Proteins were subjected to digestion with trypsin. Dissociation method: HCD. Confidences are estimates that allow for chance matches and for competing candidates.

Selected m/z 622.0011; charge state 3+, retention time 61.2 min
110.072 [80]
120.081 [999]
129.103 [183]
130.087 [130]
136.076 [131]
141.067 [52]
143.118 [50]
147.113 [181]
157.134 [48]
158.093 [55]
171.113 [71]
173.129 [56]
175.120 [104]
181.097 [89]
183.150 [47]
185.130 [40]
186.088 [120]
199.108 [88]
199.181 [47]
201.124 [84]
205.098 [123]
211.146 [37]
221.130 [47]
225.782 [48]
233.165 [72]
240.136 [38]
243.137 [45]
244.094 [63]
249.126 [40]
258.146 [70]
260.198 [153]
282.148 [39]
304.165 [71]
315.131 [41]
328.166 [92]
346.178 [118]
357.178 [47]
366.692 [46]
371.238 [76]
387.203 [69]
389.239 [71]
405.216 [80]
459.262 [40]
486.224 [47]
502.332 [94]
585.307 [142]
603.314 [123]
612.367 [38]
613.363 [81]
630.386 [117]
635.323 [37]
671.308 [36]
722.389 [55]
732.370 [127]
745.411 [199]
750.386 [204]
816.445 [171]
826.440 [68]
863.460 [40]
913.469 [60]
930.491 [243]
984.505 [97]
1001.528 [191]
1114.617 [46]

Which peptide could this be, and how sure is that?
FGVTPTFLANADQLEIK (confidence 0.99)

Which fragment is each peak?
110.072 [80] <?>
120.081 [999] <imm F>
129.103 [183] <y1-H2O>
130.087 [130] <y1-NH3>
136.076 [131] <?>
141.067 [52] <?>
143.118 [50] <?>
147.113 [181] <y1>
157.134 [48] <int. LA-CO>
158.093 [55] <int. AN-CO>
171.113 [71] <int. TP-CO>
173.129 [56] <int. VT-CO>
175.120 [104] <?>
181.097 [89] <int. TP-H2O>
183.150 [47] <?>
185.130 [40] <int. LA>
186.088 [120] <int. AN>
199.108 [88] <int. TP>
199.181 [47] <?>
201.124 [84] <int. VT>
205.098 [123] <b2>
211.146 [37] <?>
221.130 [47] <int. TF-CO>
225.782 [48] <?>
233.165 [72] <?>
240.136 [38] <int. GVT-H2O>
243.137 [45] <int. LE>
244.094 [63] <int. DQ>
249.126 [40] <int. TF>
258.146 [70] <int. GVT>
260.198 [153] <y2>
282.148 [39] <?>
304.165 [71] <b3>
315.131 [41] <int. ADQ>
328.166 [92] <int. PTF-H2O>
346.178 [118] <int. PTF>
357.178 [47] <int. DQL>
366.692 [46] <?>
371.238 [76] <?>
387.203 [69] <b4-H2O>
389.239 [71] <y3>
405.216 [80] <b4>
459.262 [40] <int. PTFL>
486.224 [47] <int. DQLE>
502.332 [94] <y4>
585.307 [142] <b6-H2O>
603.314 [123] <b6>
612.367 [38] <y5-H2O>
613.363 [81] <y5-NH3>
630.386 [117] <y5>
635.323 [37] <?>
671.308 [36] <?>
722.389 [55] <a7>
732.370 [127] <b7-H2O>
745.411 [199] <y6>
750.386 [204] <b7>
816.445 [171] <y7>
826.440 [68] <?>
863.460 [40] <b8>
913.469 [60] <y8-NH3>
930.491 [243] <y8>
984.505 [97] <y9-NH3>
1001.528 [191] <y9>
1114.617 [46] <y10>

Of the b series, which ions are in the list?
b2, b3, b4, b6, b7 and b8.

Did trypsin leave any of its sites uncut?
No missed cleavages.